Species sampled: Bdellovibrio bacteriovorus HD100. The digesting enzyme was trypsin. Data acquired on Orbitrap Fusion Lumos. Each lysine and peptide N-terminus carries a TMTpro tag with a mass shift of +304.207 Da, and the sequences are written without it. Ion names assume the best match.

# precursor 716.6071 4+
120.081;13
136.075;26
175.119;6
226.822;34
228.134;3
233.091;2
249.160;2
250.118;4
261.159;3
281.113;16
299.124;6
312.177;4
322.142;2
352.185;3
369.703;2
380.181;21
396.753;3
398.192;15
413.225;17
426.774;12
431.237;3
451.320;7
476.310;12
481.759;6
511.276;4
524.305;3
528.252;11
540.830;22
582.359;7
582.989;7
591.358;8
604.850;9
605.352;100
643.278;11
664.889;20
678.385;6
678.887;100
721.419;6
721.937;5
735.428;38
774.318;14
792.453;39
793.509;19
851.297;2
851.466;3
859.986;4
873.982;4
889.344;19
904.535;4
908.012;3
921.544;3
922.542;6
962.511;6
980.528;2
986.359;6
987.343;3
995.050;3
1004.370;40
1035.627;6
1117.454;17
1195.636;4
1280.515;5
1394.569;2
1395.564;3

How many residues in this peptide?
Peptide length = 18 residues.

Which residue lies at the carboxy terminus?
Arginine (R).

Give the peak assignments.
120.081,imm. F
136.075,imm. Y
175.119,y1
228.134,int. LN
261.159,int. FL
312.177,y2
322.142,y5++
413.225,y3
426.774,b2++
476.310,b3++
528.252,y4
540.830,b4++
605.352,b5++
643.278,y5
678.887,b6++
735.428,b7++
774.318,y6
792.453,b8++
873.982,b9++
889.344,y7
986.359,y8-H2O
987.343,y8-NH3
1004.370,y8
1117.454,y9
1280.515,y10
1394.569,y11
1395.564,y11 iso1

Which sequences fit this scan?
* KDVEEFLNYLDDMDDTHR (confidence 99%)

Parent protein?
Probable transcriptional regulatory protein Bd1964 (Bd1964, P62033), residues 210 to 227.